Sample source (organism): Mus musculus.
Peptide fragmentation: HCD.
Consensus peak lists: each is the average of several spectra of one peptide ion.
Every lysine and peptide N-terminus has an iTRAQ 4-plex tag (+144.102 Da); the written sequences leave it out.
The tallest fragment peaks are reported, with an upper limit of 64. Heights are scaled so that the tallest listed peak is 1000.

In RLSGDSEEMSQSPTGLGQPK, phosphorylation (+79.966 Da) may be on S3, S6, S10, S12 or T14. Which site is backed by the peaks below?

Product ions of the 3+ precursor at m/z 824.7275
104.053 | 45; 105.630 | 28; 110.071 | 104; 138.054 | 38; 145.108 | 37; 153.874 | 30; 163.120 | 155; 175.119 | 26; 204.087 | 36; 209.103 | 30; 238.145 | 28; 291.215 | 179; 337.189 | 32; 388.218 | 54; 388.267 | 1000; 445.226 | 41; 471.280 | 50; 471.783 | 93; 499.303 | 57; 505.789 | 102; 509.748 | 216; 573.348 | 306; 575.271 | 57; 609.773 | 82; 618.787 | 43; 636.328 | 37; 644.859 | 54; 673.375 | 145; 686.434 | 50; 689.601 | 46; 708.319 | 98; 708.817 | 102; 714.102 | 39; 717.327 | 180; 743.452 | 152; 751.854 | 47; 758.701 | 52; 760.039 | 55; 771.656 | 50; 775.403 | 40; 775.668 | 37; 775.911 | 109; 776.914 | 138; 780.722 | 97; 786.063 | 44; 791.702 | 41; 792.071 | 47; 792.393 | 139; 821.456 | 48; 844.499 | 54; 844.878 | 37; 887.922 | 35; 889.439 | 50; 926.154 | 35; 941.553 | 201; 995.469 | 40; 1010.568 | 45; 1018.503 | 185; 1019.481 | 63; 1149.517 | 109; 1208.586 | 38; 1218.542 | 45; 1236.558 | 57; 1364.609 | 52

Localization to S12 is in line with b10^2 at 618.787, b10 at 1236.558 and b11 at 1364.609; localization to S10 is not. y8^2 at 471.280, y7 at 844.499 and y8 at 941.553: consistent with S12, not with T14. ion(s): b8^2 at 509.748, b8 at 1018.503 and b9 at 1149.517 | fits: S12 | does not fit: S6. It is on S12, making the peptide RLSGDSEEMSQS(ph)PTGLGQPK.

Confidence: high, 90%
Lower-ranked matches: RLSGDSEEMS(ph)QSPTGLGQPK (very low, 10%)
Ion assignments for the leading candidate: y2 (388.267) | y4 (573.348) | b8^2 (509.748) | y8 (941.553) | b8 (1018.503) | b12-H3PO4^2 (717.327) | y1 (291.215) | y6 (743.452) | b5 (673.375) | b9 (1149.517) | y9-H3PO4^2 (505.789) | b10-H2O^2 (609.773) | b9^2 (575.271) | y3-NH3 (499.303) | b10 (1236.558) | y7 (844.499) | b11 (1364.609) | y8^2 (471.280) | y5 (686.434) | b7 (889.439) | p-H3PO4^3 (792.071) | b10-H2O (1218.542) | imm(M) (104.053) | y9-H3PO4 (1010.568) | b10^2 (618.787) | b7^2 (445.226) | cleaved tag (145.108) | b15-H3PO4^2 (844.878) | b5^2 (337.189)